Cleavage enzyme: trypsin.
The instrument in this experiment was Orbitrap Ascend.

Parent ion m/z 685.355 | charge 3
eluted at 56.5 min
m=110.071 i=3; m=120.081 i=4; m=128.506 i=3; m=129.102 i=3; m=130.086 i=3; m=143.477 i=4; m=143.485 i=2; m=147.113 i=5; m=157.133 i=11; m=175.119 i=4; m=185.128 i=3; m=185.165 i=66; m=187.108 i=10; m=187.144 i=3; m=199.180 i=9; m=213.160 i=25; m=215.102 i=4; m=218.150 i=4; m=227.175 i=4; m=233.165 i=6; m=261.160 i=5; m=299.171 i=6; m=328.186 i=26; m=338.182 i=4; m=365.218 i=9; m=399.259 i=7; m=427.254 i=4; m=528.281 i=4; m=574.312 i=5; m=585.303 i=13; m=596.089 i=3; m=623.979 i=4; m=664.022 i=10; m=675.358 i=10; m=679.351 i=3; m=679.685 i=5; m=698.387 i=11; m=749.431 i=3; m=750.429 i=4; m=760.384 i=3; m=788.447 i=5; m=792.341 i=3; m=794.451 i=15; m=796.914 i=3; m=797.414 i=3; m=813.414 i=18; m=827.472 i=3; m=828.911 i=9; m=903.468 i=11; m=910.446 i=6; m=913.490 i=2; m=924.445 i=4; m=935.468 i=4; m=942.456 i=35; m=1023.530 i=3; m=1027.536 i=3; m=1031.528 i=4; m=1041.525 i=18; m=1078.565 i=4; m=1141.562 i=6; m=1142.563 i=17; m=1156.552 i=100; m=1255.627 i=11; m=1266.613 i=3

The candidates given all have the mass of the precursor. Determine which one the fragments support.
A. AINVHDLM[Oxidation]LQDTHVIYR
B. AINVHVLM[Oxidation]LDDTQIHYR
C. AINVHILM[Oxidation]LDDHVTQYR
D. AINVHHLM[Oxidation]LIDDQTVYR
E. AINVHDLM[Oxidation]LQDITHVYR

E, that is, AINVHDLM[Oxidation]LQDITHVYR. Matched ions (b and y): 13 for A, 7 for B, 7 for C, 7 for D and 15 for E.

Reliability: 99%
Identified fragments:
m/z 110.071: imm(H)
m/z 157.133: a2
m/z 175.119: y1
m/z 185.128: b2
m/z 299.171: b3
m/z 338.182: y2
m/z 574.312: y4
m/z 623.979: y15+++
m/z 664.022: prec-CH4SO+++
m/z 675.358: y5
m/z 679.351: prec-H2O+++
m/z 679.685: prec-NH3+++
m/z 760.384: y12++
m/z 788.447: y6
m/z 796.914: y13-CH4SO++
m/z 797.414: y13-CH4SO++ 13C
m/z 828.911: y13++
m/z 903.468: y7
m/z 910.446: b8
m/z 935.468: y15++
m/z 1023.530: b9
m/z 1031.528: y8
m/z 1266.613: b11